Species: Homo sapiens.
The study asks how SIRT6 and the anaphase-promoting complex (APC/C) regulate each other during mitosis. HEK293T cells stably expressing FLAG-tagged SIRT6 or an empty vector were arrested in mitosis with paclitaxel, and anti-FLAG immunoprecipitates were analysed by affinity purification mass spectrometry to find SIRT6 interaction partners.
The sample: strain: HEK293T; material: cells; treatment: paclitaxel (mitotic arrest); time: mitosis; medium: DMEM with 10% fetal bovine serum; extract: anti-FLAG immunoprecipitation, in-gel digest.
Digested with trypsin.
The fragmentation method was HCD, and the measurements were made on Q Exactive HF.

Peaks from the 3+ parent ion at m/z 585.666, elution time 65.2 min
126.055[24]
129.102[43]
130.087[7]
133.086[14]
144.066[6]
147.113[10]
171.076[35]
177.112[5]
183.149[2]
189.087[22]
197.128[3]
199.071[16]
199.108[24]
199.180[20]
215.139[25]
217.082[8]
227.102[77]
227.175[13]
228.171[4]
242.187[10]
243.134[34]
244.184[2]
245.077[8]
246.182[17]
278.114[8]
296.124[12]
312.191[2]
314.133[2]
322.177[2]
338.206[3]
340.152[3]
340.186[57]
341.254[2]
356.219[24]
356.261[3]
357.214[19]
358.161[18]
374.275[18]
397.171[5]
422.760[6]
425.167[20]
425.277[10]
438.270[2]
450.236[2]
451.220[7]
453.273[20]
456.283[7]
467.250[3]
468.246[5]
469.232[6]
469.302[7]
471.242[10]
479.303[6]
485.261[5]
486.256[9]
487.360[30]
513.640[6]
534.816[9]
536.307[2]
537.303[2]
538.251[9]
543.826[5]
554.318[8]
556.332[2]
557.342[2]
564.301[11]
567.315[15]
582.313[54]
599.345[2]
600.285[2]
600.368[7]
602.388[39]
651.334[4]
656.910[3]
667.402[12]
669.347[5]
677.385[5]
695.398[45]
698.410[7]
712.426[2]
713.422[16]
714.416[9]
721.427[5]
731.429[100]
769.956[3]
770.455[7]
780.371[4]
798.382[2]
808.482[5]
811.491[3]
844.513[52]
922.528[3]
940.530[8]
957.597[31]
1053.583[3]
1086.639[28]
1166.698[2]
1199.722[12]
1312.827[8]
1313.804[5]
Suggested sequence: ESPELLELIEDLKVK [0.99]
Mods: none | Theoretical neutral mass: 1753.9713 Da | Share of listed intensity explained: 80% | From protein: Something about silencing protein 10 (UTP3, Q9NQZ2) | Organism: Homo sapiens
Matched peaks: y1-18 at 129.102; y1-17 at 130.087; y1 at 147.113; a2 at 189.087; b2-18 at 199.071; int PE-28 at 199.108; int LL-28 at 199.180; int EL-28 at 215.139; b2 at 217.082; int PE at 227.102; int LL at 227.175; y2-18 at 228.171; int LK at 242.187; int EL at 243.134; y4^2+ at 244.184; int ED at 245.077; y2 at 246.182; b3-18 at 296.124; b3 at 314.133; int PEL-18 at 322.177; int ELL-18 at 338.206; int IED-18 at 340.152; int PEL at 340.186; int LKV at 341.254; int ELL at 356.219; y6-18^2+ at 357.214; int IED at 358.161; y3 at 374.275; y7^2+ at 422.760; b4-18 at 425.167; int PELL at 453.273; int DLKV at 456.283; int LLEL at 469.302; int LIED at 471.242; y8^2+ at 479.303; int ELLE at 485.261; int EDLK at 486.256; y4 at 487.360; y13^3+ at 513.640; y9-18^2+ at 534.816; b5-18 at 538.251; y9^2+ at 543.826; int PELLE at 582.313; y10^2+ at 600.368; y5 at 602.388; b6-18 at 651.334; y11^2+ at 656.910; b6 at 669.347; int PELLEL at 695.398; y12-18^2+ at 712.426; y6-18 at 713.422; y12^2+ at 721.427; y6 at 731.429; y13^2+ at 769.956; b7-18 at 780.371; b7 at 798.382; y7 at 844.513; y8 at 957.597; y9 at 1086.639; y10 at 1199.722